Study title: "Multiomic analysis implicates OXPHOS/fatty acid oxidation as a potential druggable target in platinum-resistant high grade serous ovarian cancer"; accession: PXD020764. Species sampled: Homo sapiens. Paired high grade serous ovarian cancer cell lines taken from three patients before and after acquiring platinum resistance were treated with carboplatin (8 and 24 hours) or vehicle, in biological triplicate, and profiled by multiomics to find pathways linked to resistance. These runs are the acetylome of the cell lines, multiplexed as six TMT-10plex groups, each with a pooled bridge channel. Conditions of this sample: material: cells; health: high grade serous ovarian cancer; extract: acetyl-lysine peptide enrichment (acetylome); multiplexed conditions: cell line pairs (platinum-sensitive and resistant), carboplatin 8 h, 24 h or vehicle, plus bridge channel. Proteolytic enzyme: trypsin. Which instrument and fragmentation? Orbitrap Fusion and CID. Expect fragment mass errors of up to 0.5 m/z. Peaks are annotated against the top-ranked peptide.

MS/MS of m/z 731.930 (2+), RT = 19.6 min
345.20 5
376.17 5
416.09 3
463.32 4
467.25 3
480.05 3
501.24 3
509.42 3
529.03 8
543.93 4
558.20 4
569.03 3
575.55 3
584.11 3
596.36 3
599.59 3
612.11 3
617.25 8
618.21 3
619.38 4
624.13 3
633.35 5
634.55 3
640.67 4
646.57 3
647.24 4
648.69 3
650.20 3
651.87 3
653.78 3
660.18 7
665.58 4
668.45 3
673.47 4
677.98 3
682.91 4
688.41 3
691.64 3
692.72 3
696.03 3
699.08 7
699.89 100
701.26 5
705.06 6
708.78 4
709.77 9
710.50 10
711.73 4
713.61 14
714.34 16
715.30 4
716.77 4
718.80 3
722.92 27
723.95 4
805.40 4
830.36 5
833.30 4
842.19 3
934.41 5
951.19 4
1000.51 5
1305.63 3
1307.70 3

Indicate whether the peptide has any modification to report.
Yes, it is modified: a TMT 6/10/11-plex tag on the N-terminus, acetylation on K7 and a TMT 6/10/11-plex tag on K9.

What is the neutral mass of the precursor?
Subtract 1.00728 from the m/z and multiply the result by 2: 1461.845 Da.

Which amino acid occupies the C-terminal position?
Residue: lysine (K).

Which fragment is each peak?
| m/z | ion |
|---|---|
| 376.17 | y1 |
| 463.32 | y2 |
| 633.35 | y3 |
| 934.41 | y6 |
| 345.20 | b1 |
| 416.09 | b2 |
| 701.26 | b5 |
| 830.36 | b6 |
| 1000.51 | b7 |
| 501.24 | a3 |
| 722.92 | precursor-H2O++ |

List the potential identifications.
1. [TMT6plex]-DALTAEK[Acetyl]SK[TMT6plex], 99%

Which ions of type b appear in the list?
b1, b2, b5, b6 and b7.